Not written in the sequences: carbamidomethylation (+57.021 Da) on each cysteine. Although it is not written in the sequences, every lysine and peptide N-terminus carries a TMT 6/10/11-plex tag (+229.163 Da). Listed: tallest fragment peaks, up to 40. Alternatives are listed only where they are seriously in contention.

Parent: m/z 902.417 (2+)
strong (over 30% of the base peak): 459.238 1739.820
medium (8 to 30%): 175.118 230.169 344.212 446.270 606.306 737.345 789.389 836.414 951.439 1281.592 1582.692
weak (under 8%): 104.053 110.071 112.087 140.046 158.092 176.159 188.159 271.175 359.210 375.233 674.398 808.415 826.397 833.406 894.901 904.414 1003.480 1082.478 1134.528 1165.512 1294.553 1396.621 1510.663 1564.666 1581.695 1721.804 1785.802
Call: NDFMVDMM(ox)EASLR (confidence 90%); NDFMVDM(ox)MEASLR (confidence 5%)
The fragments leave the site open.
PTMs: oxidation on M8; Calculated monoisotopic mass: 1802.8204 Da; Bonds covered: 10 of 12; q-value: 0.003; From protein: Translocon-associated protein subunit alpha (NEMVEDRAFT_v1g90748, A7RRI8); Residues: 118-130; Taxon: Nematostella vectensis; Precursor neutral mass: 1802.819 Da; Order taken from the database: M8-E9, S11-L12
Marked peaks, taking the likeliest candidate: immonium M = 104.053, immonium R-NH3 = 112.087, y1-NH3 = 158.092, y1 = 175.118, whole tag = 230.169, y2-NH3 = 271.175, b1 = 344.212, y3 = 375.233, y4 = 446.270, b2 = 459.238, b3 = 606.306, b4 = 737.345, y7-CH4SO = 789.389, a5 = 808.415, b5 = 836.414, y8-CH4SO = 904.414, b6 = 951.439, y9-CH4SO = 1003.480, b7 = 1082.478, y10-CH4SO = 1134.528, b8-CH4SO = 1165.512, y11-CH4SO = 1281.592, b9-CH4SO = 1294.553, y12-CH4SO = 1396.621

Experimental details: The material is from Nematostella vectensis. Experimental condition: material: decellularized mesoglea (extracellular matrix). Proteins were subjected to digestion with trypsin. MS instrument: Q Exactive.